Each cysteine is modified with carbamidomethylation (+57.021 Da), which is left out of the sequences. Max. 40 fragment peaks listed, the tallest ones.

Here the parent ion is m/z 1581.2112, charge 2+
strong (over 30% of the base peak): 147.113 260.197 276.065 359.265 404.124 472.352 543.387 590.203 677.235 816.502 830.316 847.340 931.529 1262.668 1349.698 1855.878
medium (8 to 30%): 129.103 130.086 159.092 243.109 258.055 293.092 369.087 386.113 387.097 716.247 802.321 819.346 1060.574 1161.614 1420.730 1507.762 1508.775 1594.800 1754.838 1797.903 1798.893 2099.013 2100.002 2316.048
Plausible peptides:
1) CN(deam)QWSGLSEGSVTCSSASTTEDCIALVLK | likely, 65%
2) CNQ(deam)WSGLSEGSVTCSSASTTEDCIALVLK | long shot, 35%
Protein: Lactotransferrin (LTF, P02788) | Residues: 377-405 | Taxon: Homo sapiens | Neutral mass: 3160.408 Da
Ion assignments for the leading candidate:
y1	147.113
y2	260.197
y3	359.265
y4	472.352
y5	543.387
y7	816.502
y8	931.529
y9	1060.574
y10	1161.614
y11	1262.668
y12	1349.698
y13	1420.730
y14	1507.762
y15	1594.800
y16	1754.838
y17	1855.878
y20	2099.013
b2	276.065
b3	404.124
b4	590.203
b5	677.235
b7	847.340
y1-H2O	129.103
y1-NH3	130.086
b2-H2O	258.055
b3-H2O	386.113
b3-NH3	387.097
b6-H2O	716.247
b7-NH3	830.316
a7	819.346
imm. W	159.092
y14 isotope	1508.775
y20 isotope	2100.002

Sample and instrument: Source organism: Homo sapiens. Conditions of this sample: material: sputum. Digested with trypsin. Spectrometer: Q Exactive HF.